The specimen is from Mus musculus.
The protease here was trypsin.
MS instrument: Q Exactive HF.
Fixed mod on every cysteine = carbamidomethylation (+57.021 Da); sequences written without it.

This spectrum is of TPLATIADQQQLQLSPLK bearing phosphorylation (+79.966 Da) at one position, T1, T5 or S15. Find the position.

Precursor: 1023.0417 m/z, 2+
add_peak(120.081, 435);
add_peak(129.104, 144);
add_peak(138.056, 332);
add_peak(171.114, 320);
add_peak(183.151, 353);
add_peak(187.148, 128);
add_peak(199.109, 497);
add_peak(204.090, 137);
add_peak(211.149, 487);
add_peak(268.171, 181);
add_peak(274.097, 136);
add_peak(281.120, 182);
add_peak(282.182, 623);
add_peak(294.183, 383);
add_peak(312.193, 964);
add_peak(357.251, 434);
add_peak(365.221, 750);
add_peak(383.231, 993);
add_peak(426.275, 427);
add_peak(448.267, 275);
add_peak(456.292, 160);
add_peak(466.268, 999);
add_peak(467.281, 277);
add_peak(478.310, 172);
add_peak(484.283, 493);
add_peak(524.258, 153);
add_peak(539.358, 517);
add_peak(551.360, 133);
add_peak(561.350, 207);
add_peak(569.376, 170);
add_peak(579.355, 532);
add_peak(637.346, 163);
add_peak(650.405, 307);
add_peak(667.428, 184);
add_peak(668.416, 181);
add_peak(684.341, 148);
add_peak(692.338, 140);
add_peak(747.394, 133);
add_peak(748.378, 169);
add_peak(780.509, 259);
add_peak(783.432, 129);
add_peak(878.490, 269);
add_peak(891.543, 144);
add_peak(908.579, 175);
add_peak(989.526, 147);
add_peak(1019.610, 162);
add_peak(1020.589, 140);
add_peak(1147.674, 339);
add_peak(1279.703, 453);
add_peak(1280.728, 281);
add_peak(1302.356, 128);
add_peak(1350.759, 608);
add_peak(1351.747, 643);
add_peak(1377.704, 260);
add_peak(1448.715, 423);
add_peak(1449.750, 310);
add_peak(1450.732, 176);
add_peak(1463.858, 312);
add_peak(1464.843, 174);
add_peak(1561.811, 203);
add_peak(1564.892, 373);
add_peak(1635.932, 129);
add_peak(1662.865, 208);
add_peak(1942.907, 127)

The observation of b5 at 484.283, y7 at 878.490 and y12 at 1448.715 is consistent with S15 and inconsistent with T5. Looking at b2 at 199.109, b3 at 312.193 and b4 at 383.231, the match is with S15, not with T1. The site is S15, and the peptide is written TPLATIADQQQLQLS[+79.9663]PLK.

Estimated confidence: 99%
Explained peaks: b5-H2O 466.268, b4 383.231, b3 312.193, b4-H2O 365.221, PLA internal 282.182, y12-H3PO4 1350.759, b6-H2O 579.355, y5-H3PO4 539.358, b2 199.109, b5 484.283, y11-H3PO4 1279.703, y3 357.251, y4-H3PO4 426.275, y12 1448.715, b3-H2O 294.183, y14-H3PO4 1564.892, a2 171.114, y13-H3PO4 1463.858, b7-H2O 650.405, y7 878.490, y11 1377.704, y7-H3PO4 780.509, y14 1662.865, y13 1561.811, y6-H3PO4 667.428, b7 668.416, y8-H3PO4 908.579, y6-NH3 748.378, y5 637.346, y4 524.258, y8-NH3 989.526, y1-H2O 129.104, y6-H2O 747.394, y15-H3PO4 1635.932, b8 783.432